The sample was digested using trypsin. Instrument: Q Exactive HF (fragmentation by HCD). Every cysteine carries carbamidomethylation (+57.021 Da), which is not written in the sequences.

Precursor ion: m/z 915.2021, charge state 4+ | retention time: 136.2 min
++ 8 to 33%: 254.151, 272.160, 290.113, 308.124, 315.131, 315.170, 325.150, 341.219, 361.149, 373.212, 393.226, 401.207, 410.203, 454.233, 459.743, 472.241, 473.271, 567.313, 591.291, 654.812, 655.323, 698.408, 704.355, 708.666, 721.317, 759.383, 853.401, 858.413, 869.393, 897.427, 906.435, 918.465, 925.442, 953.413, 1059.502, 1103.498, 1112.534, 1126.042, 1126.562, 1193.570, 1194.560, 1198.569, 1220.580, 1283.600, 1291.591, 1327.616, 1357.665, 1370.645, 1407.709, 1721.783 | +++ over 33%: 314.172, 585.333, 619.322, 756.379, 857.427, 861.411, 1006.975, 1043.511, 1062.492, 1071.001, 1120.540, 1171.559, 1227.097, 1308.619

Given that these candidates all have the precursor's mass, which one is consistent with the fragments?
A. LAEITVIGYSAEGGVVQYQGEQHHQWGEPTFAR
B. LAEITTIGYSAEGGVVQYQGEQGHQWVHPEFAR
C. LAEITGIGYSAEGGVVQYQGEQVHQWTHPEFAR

C

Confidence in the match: 99%
Peak identities:
y3: 393.226
y5: 619.322
y6: 756.379
y7: 857.427
y8: 1043.511
y9: 1171.559
y10: 1308.619
y10(2+): 654.812
y11: 1407.709
y11(2+): 704.355
y14: 1721.783
y14(2+): 861.411
y15(2+): 925.442
y16(2+): 1006.975
y17(2+): 1071.001
y18(2+): 1120.540
y20(2+): 1198.569
y21(2+): 1227.097
y22(2+): 1291.591
y24(2+): 1370.645
b3: 314.172
b6: 585.333
b7: 698.408
y12-H2O(2+): 759.383
y17-NH3(2+): 1062.492
b6-H2O: 567.313
int ITG-H2O: 254.151
int ITG: 272.160
int GYS-H2O: 290.113
int GYS: 308.124
int QGE: 315.131